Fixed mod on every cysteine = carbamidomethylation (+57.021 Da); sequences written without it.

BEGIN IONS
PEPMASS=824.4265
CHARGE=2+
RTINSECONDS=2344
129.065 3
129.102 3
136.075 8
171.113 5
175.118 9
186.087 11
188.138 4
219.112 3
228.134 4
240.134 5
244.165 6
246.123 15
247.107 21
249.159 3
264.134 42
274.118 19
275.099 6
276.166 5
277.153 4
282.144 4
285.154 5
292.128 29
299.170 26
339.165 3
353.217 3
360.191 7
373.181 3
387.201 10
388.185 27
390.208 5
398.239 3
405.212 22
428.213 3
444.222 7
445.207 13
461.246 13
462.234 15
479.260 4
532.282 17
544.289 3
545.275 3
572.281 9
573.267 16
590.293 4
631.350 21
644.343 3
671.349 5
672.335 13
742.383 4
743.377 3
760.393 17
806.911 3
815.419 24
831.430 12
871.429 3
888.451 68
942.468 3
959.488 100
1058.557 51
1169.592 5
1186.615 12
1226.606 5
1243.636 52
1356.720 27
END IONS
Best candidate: QYLGQVAGAEVAANTR
Confidence: secure
Calculated mass: 1646.8376 Da; Precursor mass error: +0.5 ppm; Matched intensity: 89%; Bond coverage: 14 of 15; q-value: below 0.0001; Protein match: Triosephosphate isomerase/glyceraldehyde-3-phosphate dehydrogenase (TPI-GapC3, Q9LE93)
Fragment annotation:
- 175.118: y(1)
- 276.166: y(2)
- 390.208: y(3)
- 461.246: y(4)
- 532.282: y(5)
- 631.350: y(6)
- 831.430: y(8)
- 959.488: y(10)
- 1058.557: y(11)
- 1186.615: y(12)
- 1243.636: y(13)
- 1356.720: y(14)
- 292.128: b(2)
- 405.212: b(3)
- 462.234: b(4)
- 590.293: b(5)
- 760.393: b(7)
- 888.451: b(9)
- 373.181: y(3)-NH3
- 942.468: y(10)-NH3
- 1226.606: y(13)-NH3
- 274.118: b(2)-H2O
- 275.099: b(2)-NH3
- 387.201: b(3)-H2O
- 388.185: b(3)-NH3
- 444.222: b(4)-H2O
- 445.207: b(4)-NH3
- 572.281: b(5)-H2O
- 573.267: b(5)-NH3
- 671.349: b(6)-H2O
- 672.335: b(6)-NH3
- 742.383: b(7)-H2O
- 743.377: b(7)-NH3
- 871.429: b(9)-NH3
- 1169.592: b(12)-H2O
- 264.134: a(2)
- 815.419: precursor-H2O^2
- 129.065: internal-AG
- 171.113: internal-LG
- 186.087: internal-GQ
- 228.134: internal-QV
- 249.159: internal-YL-CO
- 277.153: internal-YL
- 285.154: internal-GQV
- 299.170: internal-LGQ
- 398.239: internal-LGQV
- 136.075: imm. Y

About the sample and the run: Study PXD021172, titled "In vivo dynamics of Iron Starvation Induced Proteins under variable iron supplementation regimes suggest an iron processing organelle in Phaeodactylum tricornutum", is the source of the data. The analysed material came from Phaeodactylum tricornutum. Proteolysis was carried out with trypsin. Note that the instrument was Q Exactive Plus.